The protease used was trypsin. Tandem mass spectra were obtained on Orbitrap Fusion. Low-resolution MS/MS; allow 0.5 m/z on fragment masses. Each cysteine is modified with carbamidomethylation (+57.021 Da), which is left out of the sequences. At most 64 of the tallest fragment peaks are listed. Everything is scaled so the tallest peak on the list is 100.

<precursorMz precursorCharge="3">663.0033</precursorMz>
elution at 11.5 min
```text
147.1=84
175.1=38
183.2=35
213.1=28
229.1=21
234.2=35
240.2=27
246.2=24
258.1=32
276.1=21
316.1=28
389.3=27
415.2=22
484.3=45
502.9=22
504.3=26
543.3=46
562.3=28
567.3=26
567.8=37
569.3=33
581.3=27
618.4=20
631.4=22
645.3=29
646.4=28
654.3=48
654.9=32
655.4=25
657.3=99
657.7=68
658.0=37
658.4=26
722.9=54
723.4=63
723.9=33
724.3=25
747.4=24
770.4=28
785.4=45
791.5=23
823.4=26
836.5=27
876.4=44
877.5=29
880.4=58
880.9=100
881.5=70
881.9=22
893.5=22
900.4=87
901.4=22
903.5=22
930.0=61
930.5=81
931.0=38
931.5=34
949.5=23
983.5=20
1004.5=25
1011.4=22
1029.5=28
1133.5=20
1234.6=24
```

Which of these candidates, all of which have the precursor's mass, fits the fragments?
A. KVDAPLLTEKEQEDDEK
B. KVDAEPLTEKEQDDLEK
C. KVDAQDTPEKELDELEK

B, namely KVDAEPLTEKEQDDLEK. Matched b and y fragment ions: 5 for A, 16 for B and 7 for C.

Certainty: high, 99%
Fragment ions: 657.3 p-H2O^3+ | 147.1 y1 | 930.0 y16^2+ | 880.4 y15^2+ | 722.9 y12^2+ | 543.3 b5 | 876.4 y7 | 877.5 y7 isotope | 836.5 b8-H2O | 389.3 y3 | 567.3 y9^2+ | 504.3 y4 | 1004.5 y8 | 747.4 y6 | 1234.6 y10 | 502.9 y8^2+ | 276.1 y2 | 1133.5 y9 | 983.5 b9